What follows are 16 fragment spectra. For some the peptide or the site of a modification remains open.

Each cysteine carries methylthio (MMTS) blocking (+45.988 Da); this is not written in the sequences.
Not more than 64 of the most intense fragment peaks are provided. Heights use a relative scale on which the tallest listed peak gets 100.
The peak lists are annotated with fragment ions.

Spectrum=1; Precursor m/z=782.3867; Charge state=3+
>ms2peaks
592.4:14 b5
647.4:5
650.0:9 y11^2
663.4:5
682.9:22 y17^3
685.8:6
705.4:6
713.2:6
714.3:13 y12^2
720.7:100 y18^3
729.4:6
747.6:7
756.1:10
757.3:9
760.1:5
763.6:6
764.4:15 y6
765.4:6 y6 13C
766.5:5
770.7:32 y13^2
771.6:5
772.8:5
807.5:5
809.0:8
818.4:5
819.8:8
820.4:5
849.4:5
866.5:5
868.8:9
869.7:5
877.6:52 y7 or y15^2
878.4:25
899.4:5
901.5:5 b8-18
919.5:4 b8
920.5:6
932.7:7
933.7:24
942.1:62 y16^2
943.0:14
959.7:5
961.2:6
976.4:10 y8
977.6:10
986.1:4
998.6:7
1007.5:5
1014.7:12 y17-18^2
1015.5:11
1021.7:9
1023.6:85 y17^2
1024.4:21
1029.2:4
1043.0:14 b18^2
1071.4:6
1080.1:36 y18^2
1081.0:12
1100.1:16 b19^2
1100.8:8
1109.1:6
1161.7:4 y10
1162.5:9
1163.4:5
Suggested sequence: GELYEDVLKDGQVLCQLINK plus a sodium ion in place of a proton (+21.982 Da), site not determined
Estimated confidence: 90%
Protein: Transgelin (BEMITA_LOCUS6531, A0A9P0A9B9)

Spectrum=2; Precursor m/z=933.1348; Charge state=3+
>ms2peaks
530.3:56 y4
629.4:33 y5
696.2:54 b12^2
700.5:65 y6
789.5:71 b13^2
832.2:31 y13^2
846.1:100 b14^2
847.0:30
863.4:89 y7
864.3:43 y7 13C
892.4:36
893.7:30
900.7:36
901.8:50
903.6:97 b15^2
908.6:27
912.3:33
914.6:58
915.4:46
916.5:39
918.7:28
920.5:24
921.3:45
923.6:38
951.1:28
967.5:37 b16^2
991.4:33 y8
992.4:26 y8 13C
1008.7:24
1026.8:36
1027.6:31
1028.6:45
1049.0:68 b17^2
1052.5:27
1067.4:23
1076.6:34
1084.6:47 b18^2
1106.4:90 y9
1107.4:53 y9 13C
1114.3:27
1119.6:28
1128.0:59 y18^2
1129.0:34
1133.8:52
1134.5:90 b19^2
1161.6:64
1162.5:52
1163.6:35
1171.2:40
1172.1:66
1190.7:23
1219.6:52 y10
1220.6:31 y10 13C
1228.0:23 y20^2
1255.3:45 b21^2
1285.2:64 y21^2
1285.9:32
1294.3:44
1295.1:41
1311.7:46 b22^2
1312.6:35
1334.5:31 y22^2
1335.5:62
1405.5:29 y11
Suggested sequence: KVNISPEEVHEEWIDQYAVNQIR selected as M+1
Estimated confidence: 99%
Protein: Large ribosomal subunit protein mL38 (BEMITA_LOCUS10772, A0A9P0AGA6)

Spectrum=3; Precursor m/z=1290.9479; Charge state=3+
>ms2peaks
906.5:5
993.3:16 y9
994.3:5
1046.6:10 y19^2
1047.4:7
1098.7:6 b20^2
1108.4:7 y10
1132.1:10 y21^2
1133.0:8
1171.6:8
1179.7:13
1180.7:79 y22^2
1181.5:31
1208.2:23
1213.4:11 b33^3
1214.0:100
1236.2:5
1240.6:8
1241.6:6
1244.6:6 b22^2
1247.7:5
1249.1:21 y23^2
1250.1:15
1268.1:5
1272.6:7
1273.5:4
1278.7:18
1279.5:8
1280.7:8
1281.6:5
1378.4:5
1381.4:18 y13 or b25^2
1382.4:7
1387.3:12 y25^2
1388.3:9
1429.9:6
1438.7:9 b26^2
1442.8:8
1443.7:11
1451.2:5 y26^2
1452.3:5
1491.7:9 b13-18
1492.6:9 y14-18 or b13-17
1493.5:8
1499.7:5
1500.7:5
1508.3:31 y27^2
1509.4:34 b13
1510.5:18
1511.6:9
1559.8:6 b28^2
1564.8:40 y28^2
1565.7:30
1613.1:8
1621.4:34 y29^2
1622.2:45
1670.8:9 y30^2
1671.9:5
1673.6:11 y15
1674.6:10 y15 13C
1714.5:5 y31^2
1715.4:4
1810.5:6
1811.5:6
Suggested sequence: ETPNSVILNQYLHPGNPLAHYETTADEIIEACGGR selected as M+2
Estimated confidence: 99%
Protein: Cystathionine beta-synthase (BEMITA_LOCUS7051, A0A9P0ABY7)

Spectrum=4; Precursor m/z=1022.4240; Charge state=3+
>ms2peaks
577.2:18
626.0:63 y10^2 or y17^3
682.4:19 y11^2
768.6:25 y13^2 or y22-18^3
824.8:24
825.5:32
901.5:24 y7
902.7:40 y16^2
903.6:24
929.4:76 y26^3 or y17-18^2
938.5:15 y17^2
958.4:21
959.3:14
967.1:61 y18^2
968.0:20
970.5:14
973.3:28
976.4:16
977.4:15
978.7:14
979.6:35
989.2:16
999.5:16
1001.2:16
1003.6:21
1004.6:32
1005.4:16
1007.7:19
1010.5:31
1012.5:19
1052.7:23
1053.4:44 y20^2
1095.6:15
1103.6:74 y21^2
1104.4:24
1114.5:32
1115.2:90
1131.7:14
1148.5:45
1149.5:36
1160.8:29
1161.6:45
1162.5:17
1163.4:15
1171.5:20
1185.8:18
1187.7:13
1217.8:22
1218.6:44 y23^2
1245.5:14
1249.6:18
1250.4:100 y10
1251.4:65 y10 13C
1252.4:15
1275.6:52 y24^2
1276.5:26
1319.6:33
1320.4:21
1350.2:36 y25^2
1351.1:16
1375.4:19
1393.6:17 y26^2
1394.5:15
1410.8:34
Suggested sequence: GACSCDNDTGDGAGVLTAIPHDFYSSELR selected as M+2
Estimated confidence: 95%
Protein: Glutamate synthase [NADH] (BEMITA_LOCUS11509, A0A9P0AH95)

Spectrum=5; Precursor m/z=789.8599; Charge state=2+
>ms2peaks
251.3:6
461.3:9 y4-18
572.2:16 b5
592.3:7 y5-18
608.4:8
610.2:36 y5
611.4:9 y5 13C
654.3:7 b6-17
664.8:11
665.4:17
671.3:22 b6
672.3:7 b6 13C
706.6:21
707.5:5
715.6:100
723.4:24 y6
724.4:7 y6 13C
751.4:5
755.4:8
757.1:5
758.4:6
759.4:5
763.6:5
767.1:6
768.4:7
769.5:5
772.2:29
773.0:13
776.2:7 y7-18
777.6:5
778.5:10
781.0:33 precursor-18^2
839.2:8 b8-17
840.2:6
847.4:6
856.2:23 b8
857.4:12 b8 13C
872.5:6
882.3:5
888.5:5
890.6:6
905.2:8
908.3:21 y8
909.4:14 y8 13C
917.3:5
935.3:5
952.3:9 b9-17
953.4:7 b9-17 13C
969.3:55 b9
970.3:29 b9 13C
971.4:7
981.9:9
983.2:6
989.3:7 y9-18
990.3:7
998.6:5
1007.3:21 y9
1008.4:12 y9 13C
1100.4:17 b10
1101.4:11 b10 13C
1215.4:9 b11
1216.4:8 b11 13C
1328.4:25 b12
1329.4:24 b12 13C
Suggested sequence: NN(+0.98)NDIVNAIMDLTM
Estimated confidence: 40%
Other candidates: NNN(+0.98)DIVNAIMDLTM 40%; N(+0.98)NNDIVNAIMDLTM 15%
The site of the modification is ambiguous.

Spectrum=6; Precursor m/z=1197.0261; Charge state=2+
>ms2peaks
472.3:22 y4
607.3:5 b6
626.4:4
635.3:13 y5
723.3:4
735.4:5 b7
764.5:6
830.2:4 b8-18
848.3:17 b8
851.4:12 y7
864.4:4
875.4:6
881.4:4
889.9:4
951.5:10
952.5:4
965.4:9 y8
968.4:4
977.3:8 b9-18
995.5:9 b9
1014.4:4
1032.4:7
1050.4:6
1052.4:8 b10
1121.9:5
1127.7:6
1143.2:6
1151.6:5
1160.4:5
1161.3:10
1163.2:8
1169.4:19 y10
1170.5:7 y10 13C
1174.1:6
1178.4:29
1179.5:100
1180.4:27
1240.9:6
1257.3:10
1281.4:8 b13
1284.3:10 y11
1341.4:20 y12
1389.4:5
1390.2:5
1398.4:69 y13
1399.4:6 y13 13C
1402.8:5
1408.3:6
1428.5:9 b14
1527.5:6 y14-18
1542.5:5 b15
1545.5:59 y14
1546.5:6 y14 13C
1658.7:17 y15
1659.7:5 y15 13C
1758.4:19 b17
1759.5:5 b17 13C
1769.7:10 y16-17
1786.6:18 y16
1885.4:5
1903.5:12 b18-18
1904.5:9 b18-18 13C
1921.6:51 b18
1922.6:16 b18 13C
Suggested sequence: CATDAVQIFGGN(+0.98)GFNSEYPVEK
Estimated confidence: 98%
Protein: Medium-chain specific acyl-CoA dehydrogenase, mitochondrial (BEMITA_LOCUS5576, A0A7S5HG34)

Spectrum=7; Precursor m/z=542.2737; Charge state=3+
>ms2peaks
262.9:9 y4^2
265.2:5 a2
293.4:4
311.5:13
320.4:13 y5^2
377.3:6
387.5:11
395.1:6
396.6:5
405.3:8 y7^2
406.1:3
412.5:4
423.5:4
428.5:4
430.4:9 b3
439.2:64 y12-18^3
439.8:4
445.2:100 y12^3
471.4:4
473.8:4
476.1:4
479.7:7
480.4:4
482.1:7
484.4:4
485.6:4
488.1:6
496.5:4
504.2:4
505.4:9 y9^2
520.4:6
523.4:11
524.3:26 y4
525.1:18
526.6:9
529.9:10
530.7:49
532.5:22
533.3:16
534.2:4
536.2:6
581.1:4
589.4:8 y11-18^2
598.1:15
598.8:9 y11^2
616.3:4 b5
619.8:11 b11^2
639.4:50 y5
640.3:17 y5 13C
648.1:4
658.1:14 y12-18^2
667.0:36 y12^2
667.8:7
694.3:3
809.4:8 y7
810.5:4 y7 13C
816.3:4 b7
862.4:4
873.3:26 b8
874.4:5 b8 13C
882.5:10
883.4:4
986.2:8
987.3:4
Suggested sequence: YEHGESLGIN(+0.98)HVLR
Estimated confidence: 98%
Protein: Uncharacterized protein (BEMITA_LOCUS8091, A0A9P0AEW0)

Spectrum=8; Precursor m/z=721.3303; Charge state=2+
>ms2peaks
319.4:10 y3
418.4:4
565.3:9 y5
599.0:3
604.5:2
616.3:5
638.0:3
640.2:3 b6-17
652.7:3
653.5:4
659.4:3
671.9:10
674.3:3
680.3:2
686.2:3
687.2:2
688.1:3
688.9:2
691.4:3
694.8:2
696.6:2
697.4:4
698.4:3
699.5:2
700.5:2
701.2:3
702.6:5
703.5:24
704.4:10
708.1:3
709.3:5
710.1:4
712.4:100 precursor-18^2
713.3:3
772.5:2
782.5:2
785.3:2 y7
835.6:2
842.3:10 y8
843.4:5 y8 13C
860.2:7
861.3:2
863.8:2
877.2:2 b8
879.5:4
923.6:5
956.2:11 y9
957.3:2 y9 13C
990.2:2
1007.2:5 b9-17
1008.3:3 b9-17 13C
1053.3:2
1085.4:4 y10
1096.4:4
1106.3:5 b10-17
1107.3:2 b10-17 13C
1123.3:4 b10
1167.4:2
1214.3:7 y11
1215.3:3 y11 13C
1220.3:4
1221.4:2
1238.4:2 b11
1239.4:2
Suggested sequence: QVEENGGYFVN(+0.98)GK
Estimated confidence: 98%

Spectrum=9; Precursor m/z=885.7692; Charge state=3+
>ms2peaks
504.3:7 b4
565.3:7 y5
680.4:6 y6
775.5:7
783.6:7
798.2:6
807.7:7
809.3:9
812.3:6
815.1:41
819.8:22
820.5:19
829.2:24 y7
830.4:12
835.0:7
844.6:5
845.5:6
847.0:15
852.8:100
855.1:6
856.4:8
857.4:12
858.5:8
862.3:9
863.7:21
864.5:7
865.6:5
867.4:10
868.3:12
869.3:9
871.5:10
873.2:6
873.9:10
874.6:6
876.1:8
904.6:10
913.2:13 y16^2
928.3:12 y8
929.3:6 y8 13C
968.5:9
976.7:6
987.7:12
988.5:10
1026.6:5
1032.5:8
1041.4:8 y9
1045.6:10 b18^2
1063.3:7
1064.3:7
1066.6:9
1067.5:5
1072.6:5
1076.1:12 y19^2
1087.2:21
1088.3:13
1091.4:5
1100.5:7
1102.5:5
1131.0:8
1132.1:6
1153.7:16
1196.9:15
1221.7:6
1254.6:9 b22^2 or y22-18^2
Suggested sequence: KVYLPTQPLEEGEELVCDPSAYK selected as M+1
Estimated confidence: 99%
Protein: Glutamate-rich WD repeat-containing protein 1 (BEMITA_LOCUS9405, A0A9P0AFI1)

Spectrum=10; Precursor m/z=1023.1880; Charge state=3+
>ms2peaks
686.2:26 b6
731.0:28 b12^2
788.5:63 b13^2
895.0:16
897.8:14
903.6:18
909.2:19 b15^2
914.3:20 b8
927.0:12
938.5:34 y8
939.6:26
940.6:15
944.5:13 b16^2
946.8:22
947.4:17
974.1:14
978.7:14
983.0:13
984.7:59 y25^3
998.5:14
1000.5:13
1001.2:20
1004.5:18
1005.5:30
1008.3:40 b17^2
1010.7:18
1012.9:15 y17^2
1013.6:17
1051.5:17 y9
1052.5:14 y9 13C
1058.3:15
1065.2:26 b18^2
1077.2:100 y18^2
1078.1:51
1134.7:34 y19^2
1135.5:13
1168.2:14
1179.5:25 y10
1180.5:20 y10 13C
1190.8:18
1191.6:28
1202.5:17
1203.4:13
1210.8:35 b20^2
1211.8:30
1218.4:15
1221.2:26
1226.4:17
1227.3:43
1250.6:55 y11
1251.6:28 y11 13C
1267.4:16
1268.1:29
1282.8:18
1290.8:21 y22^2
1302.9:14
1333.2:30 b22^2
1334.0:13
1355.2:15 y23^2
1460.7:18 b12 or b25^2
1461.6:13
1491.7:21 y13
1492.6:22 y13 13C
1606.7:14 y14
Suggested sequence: DLEEQALDKFRDDQIAQLYELMLAAK selected as M+1
Estimated confidence: 99%
Protein: Succinate dehydrogenase assembly factor 3 (BEMITA_LOCUS7793, A0A9P0F4Q9)

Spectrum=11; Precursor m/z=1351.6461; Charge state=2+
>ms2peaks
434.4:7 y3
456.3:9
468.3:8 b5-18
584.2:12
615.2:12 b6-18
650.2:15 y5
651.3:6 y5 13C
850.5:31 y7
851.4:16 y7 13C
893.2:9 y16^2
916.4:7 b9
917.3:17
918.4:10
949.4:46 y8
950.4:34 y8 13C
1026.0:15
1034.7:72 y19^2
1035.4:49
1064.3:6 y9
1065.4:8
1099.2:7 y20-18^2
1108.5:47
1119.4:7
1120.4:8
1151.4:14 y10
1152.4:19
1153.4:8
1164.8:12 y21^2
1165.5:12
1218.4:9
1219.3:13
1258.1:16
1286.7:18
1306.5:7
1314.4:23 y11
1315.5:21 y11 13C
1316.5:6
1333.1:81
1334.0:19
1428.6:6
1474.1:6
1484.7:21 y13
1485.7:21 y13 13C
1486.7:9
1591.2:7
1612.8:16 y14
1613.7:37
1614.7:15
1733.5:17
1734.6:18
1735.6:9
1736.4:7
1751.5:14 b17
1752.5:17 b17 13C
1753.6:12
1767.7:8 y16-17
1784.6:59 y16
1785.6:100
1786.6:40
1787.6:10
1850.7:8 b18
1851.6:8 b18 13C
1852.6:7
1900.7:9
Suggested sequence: EGGELFPADGDKGLYSDVSITDTWK selected as M+2
Estimated confidence: 99%
Protein: NADP-dependent oxidoreductase domain-containing protein (BEMITA_LOCUS12668, A0A9P0F6R5)

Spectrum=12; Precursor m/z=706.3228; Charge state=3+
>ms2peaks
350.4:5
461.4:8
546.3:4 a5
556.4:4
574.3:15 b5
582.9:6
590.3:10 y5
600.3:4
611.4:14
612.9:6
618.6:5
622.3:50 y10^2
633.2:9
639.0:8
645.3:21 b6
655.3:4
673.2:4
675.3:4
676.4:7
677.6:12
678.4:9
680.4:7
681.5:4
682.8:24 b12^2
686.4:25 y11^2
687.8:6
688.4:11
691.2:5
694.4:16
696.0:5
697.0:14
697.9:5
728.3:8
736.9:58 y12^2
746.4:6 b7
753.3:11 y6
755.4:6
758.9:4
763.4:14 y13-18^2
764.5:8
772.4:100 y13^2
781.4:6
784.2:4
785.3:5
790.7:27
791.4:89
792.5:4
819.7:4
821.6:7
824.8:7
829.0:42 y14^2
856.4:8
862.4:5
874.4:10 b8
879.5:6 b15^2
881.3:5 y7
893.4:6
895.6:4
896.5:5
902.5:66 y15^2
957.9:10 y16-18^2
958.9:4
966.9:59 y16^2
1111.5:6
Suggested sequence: ALEFLATQPQDQYDDQGR + a sodium ion in place of a proton (+21.982 Da) (site open)
Estimated confidence: 90%
Protein: Cuticular protein (BEMITA_LOCUS6318, A0A9P0F3F1)

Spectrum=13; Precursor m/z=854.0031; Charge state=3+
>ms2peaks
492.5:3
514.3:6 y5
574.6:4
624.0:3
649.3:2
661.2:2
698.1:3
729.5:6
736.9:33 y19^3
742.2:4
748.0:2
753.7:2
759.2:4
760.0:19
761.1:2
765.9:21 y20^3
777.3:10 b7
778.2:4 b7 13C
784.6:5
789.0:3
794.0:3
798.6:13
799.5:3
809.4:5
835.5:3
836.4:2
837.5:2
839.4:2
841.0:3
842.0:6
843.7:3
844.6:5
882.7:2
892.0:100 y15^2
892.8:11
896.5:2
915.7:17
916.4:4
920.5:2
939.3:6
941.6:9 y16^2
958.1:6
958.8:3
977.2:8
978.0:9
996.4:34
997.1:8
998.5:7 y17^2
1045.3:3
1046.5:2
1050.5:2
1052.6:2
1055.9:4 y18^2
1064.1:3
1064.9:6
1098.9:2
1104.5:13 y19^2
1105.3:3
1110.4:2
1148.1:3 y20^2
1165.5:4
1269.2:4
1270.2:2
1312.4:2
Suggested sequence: CDSPDNVPGCEEWYKDDPAAQK selected as M+1
Estimated confidence: 90%
Protein: Chitin-binding type-2 domain-containing protein (BEMITA_LOCUS8951, A0A9P0F3C2)

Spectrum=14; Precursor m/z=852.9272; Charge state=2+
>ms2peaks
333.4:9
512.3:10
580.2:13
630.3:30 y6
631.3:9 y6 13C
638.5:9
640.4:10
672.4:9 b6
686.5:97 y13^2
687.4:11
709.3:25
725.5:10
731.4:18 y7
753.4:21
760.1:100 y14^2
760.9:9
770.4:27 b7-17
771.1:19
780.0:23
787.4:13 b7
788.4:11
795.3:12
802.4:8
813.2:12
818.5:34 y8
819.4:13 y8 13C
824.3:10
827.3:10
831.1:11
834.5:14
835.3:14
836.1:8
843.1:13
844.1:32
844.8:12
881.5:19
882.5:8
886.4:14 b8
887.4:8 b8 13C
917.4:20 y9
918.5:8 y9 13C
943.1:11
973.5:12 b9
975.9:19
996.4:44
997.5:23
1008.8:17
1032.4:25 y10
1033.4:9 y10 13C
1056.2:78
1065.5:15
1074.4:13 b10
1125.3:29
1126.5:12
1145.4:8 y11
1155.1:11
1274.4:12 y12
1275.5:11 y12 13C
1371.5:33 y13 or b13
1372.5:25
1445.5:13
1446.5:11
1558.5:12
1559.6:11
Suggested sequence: GQFPELDVSTPTVGEK selected as M+1
Estimated confidence: 99%

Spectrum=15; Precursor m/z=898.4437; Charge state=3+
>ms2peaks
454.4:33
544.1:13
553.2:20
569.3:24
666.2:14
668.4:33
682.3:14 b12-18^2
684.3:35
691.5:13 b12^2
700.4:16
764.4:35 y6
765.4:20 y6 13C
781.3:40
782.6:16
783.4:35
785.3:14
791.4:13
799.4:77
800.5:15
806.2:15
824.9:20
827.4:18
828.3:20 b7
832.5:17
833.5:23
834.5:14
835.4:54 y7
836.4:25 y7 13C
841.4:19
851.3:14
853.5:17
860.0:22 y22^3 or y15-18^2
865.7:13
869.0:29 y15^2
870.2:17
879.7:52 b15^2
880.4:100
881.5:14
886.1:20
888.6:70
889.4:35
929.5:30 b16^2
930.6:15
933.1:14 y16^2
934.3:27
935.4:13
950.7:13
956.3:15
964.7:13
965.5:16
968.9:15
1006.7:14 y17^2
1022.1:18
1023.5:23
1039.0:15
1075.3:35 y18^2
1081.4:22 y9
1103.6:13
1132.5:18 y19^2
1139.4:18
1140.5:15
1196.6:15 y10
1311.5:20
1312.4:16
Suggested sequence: DVDVDHFKPVTKDDFVAFEEAIR selected as M+1
Estimated confidence: 99%
Protein: Eukaryotic translation initiation factor 3 subunit J (BEMITA_LOCUS10201, A0A9P0AIS3)

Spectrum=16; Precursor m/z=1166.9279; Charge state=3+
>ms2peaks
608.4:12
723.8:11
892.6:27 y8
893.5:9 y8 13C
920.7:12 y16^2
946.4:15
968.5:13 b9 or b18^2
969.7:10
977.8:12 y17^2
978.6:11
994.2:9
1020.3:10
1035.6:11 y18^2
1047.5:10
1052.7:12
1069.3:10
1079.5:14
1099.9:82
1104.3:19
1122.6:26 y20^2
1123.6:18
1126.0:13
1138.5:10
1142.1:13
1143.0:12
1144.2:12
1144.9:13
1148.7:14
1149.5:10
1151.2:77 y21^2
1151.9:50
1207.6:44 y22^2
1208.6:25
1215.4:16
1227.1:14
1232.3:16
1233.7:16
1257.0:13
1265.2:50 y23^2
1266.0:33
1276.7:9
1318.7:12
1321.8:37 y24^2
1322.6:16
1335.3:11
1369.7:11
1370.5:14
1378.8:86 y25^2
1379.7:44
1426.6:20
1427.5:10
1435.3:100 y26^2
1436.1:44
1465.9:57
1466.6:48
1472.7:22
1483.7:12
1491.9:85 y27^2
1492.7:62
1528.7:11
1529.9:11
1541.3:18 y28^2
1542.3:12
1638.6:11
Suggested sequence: STLNVLLNLDIGSSDDFMDVDQPDPTPPKKPK selected as M+2
Estimated confidence: 98%
Protein: Stress-induced-phosphoprotein 1 (BEMITA_LOCUS11563, A0A9P0CD75)

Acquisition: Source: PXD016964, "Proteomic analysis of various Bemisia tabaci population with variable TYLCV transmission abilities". Species: Bemisia tabaci. Conditions of this sample: material: whole adult insects; medium: cotton seedlings. Enzymatic digestion was performed using trypsin. What were the spectra measured on? LTQ Orbitrap Velos. Fragments were measured at unit resolution, so match them within 0.5 m/z.